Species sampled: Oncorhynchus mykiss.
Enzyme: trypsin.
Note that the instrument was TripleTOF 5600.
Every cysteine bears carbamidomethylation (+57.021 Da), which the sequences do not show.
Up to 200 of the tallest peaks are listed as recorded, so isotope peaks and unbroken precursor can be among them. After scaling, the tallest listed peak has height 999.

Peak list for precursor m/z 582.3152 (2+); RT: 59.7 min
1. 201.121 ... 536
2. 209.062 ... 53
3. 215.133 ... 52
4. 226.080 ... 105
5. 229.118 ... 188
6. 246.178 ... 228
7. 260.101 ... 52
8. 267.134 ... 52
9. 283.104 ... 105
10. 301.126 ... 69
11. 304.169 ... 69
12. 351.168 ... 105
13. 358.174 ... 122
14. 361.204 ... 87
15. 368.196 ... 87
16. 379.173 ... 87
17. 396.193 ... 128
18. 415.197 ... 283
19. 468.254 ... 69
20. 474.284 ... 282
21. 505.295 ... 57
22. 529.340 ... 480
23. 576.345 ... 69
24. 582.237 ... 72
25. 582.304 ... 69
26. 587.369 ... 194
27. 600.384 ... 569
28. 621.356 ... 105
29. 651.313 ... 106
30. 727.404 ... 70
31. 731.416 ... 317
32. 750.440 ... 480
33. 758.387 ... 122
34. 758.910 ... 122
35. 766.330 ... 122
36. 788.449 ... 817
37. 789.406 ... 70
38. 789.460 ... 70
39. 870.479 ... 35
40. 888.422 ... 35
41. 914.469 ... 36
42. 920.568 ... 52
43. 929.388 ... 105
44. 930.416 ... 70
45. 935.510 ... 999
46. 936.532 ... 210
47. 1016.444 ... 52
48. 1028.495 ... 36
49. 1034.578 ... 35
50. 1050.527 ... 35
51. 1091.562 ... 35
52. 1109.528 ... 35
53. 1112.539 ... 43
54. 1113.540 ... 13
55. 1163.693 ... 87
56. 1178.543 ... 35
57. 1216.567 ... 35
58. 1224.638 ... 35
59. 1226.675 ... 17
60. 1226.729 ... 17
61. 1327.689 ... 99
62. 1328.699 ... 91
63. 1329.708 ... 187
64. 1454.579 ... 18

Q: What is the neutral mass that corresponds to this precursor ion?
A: By the relation M = (m/z − 1.00728) × 2, M is 1162.616 Da.

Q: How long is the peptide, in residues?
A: It contains 11 residues.

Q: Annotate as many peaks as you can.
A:
| m/z | ion |
|---|---|
| 529.34 | y5 |
| 600.38 | y6 +A |
| 731.42 | y7 +M |
| 788.45 | y8 +G |
| 935.51 | y9 +F |
| 468.25 | y9++ |
| 1034.58 | y10 +V |
| 229.12 | b2 +EV |
| 358.17 | b3-H2O |
| 415.20 | b4-H2O |
| 201.12 | a2 |

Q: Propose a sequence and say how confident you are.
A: EVFGMAGVVVR - very strong

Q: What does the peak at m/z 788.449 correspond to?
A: m/z 788.449 = y8; the last 8 residues (GMAGVVVR), charge 1+.